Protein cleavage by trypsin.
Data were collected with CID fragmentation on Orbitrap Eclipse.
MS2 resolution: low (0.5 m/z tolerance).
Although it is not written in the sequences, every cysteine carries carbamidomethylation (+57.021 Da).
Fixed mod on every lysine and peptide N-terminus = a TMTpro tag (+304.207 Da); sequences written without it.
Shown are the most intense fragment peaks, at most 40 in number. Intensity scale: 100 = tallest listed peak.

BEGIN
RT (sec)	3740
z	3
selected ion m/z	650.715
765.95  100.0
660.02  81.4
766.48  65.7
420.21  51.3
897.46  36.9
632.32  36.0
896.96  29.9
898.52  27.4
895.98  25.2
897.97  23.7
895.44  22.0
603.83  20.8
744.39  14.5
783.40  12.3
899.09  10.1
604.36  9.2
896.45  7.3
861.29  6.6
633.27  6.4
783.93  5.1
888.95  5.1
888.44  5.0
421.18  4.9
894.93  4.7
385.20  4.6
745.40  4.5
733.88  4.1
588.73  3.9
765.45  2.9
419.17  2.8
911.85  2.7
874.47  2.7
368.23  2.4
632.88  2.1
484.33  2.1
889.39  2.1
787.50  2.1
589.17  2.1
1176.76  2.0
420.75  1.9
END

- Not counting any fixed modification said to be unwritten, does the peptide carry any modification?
  None to report.

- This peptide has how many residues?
  It has 12 residues.

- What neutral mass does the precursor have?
  (m/z − 1.00728) × 3 = 1949.123 Da.

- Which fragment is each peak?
  385.20 (y_3) | 484.33 (y_4) | 744.39 (y_6) | 1176.76 (y_7) | 588.73 (y_7^2) | 660.02 (y_9^2) | 765.95 (y_11^2) | 420.21 (b_1) | 632.32 (b_3) | 603.83 (b_6^2) | 733.88 (b_8^2) | 783.40 (b_9^2) | 888.44 (b_11^2) | 368.23 (y_3-NH3) | 745.40 (y_6 13C)

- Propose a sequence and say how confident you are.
  1. DPDAAKPYVPLR (99%)

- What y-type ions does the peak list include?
  y3, y4, y6, y7, y9 and y11.

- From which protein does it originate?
  Choice-of-anchor A family protein (KY5_0764, A0A291Q2F1), residues 182 to 193.

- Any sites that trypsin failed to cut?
  No missed cleavages.